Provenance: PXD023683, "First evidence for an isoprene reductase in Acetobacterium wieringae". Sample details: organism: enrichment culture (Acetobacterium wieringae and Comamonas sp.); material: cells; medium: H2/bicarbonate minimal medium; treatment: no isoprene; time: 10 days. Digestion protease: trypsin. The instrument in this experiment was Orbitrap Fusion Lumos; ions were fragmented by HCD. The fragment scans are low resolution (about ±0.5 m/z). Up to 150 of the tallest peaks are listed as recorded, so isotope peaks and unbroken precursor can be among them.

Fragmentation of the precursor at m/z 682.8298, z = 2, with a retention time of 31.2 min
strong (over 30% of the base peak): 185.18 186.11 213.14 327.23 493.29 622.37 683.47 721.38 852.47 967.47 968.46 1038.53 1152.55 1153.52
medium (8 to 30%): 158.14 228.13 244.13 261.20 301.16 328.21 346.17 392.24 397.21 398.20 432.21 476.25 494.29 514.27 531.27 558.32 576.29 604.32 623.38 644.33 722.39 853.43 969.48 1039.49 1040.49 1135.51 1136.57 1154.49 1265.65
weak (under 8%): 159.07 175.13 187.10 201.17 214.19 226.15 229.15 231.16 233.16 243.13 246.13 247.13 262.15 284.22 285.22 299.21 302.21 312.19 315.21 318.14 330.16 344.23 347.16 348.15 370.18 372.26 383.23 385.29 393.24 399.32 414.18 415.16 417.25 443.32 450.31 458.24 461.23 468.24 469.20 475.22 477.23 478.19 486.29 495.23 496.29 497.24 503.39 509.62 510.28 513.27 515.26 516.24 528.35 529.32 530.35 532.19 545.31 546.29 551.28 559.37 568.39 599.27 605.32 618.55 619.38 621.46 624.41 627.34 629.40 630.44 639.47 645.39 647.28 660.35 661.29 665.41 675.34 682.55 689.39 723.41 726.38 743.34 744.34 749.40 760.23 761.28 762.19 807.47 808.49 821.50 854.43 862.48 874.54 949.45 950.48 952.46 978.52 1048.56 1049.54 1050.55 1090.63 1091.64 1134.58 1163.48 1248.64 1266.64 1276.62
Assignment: VLNADMVETMNK
Confidence: confident, 99%
Calculated monoisotopic mass: 1363.6476 Da
Backbone bonds with an ion: 10 of 11
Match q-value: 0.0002
Labelled peaks: 261.20 y2, 392.24 y3, 493.29 y4, 622.37 y5, 721.38 y6, 852.47 y7, 967.47 y8, 1038.53 y9, 1152.55 y10, 1265.65 y11, 213.14 b2, 327.23 b3, 398.20 b4, 513.27 b5, 644.33 b6, 743.34 b7, 244.13 y2-NH3, 476.25 y4-NH3, 604.32 y5-H2O, 949.45 y8-H2O, 950.48 y8-NH3, 1134.58 y10-H2O, 1135.51 y10-NH3, 1248.64 y11-NH3, 627.34 b6-NH3, 726.38 b7-NH3, 185.18 a2, 299.21 a3, 393.24 y3 iso1, 494.29 y4 iso1, 623.38 y5 iso1, 722.39 y6 iso1, 853.43 y7 iso1, 968.46 y8 iso1, 1039.49 y9 iso1, 1136.57 y10-NH3 iso1, 1153.52 y10 iso1, 1266.64 y11 iso1